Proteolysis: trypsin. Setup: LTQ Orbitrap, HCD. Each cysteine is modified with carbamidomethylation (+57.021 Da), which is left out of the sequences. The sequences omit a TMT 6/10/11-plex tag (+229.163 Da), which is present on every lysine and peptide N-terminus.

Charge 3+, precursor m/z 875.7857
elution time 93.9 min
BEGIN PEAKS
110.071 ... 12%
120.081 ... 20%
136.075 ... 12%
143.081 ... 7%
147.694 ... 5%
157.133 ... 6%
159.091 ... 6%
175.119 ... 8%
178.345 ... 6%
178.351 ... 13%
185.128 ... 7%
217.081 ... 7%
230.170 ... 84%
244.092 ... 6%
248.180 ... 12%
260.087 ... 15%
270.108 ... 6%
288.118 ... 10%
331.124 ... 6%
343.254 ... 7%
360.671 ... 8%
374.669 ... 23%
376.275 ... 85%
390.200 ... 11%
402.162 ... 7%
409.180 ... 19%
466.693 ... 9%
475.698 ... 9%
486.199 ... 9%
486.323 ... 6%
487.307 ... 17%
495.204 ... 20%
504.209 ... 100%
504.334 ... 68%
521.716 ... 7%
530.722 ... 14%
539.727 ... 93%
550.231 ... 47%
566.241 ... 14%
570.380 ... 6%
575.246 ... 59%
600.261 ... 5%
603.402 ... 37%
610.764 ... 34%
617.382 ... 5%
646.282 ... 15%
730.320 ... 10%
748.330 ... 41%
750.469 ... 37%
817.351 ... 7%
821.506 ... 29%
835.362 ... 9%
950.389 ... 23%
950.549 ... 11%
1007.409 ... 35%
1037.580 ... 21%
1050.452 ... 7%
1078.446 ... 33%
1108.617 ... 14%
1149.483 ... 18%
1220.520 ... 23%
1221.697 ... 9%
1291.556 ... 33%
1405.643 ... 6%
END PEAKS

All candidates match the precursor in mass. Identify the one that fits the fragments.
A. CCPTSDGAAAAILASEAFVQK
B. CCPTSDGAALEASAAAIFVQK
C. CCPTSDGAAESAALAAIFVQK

Option A.

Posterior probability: 99%
Annotated peaks: immonium F = 120.081 | int(AA) = 143.081 | int(AI-CO) = 157.133 | int(AI) = 185.128 | int(SE) = 217.081 | intact tag = 230.170 | int(DGA) = 244.092 | int(SDG) = 260.087 | int(ASE-H2O) = 270.108 | int(ASE) = 288.118 | int(SDGA) = 331.124 | y1 = 376.275 | b1 = 390.200 | y2-H2O = 486.323 | y2-NH3 = 487.307 | y2 = 504.334 | b2 = 550.231 | y3 = 603.402 | b4-H2O = 730.320 | b4 = 748.330 | y4 = 750.469 | b5-H2O = 817.351 | y5 = 821.506 | b5 = 835.362 | b6 = 950.389 | y6 = 950.549 | b7 = 1007.409 | y7 = 1037.580 | a8 = 1050.452 | b8 = 1078.446 | y8 = 1108.617 | b9 = 1149.483 | b10 = 1220.520 | y9 = 1221.697 | b11 = 1291.556